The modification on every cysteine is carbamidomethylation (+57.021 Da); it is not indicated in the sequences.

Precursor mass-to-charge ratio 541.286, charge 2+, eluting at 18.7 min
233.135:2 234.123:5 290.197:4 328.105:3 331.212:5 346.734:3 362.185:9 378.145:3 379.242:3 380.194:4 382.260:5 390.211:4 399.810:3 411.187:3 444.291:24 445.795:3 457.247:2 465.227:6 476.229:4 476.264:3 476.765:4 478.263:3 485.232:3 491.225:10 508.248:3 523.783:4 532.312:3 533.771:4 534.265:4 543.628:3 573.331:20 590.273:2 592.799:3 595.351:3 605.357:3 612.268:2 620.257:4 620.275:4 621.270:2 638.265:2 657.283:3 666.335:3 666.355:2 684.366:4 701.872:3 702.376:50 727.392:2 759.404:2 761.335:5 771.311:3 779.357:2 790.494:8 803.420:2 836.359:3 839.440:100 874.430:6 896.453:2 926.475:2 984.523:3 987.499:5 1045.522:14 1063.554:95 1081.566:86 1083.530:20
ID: EIHEELGVR
Certainty: 99%
Modified residues: none
Chemical formula: C46H76N14O16
Intensity explained: 53%
Backbone bonds with an ion: 6 of 8
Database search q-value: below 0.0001
Source protein: Phosphohydrolase, MutT/nudix family (CCNA_01623, A0A0H3C727)
Residues: 57-65
Species: Caulobacter vibrioides
Precursor neutral mass: 1080.557 Da
Order taken from the database: G7-R9
Peaks accounted for:
233.135 2 n/a
234.123 5 n/a
290.197 4 n/a
328.105 3 n/a
331.212 5 y3
346.734 3 n/a
362.185 9 b3-H2O
378.145 3 n/a
379.242 3 n/a
380.194 4 b3
382.260 5 n/a
390.211 4 n/a
399.810 3 n/a
411.187 3 n/a
444.291 24 y4
445.795 3 n/a
457.247 2 n/a
465.227 6 n/a
476.229 4 n/a
476.264 3 n/a
476.765 4 y8^2
478.263 3 n/a
485.232 3 n/a
491.225 10 b4-H2O
508.248 3 n/a
523.783 4 n/a
532.312 3 n/a
533.771 4 n/a
534.265 4 n/a
543.628 3 n/a
573.331 20 y5
590.273 2 n/a
592.799 3 n/a
595.351 3 n/a
605.357 3 n/a
612.268 2 n/a
620.257 4 n/a
620.275 4 b5-H2O
621.270 2 n/a
638.265 2 b5
657.283 3 n/a
666.335 3 n/a
666.355 2 n/a
684.366 4 y6-H2O
701.872 3 n/a
702.376 50 y6
727.392 2 n/a
759.404 2 n/a
761.335 5 n/a
771.311 3 n/a
779.357 2 n/a
790.494 8 n/a
803.420 2 n/a
836.359 3 n/a
839.440 100 y7
874.430 6 n/a
896.453 2 n/a
926.475 2 n/a
984.523 3 n/a
987.499 5 n/a
1045.522 14 n/a
1063.554 95 n/a
1081.566 86 precursor
1083.530 20 n/a

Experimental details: Organism: Caulobacter vibrioides NA1000. Recorded for this sample: strain: NA1000; medium: PYE. The sample was digested using trypsin. The mass spectrometer used for acquisition was timsTOF Pro.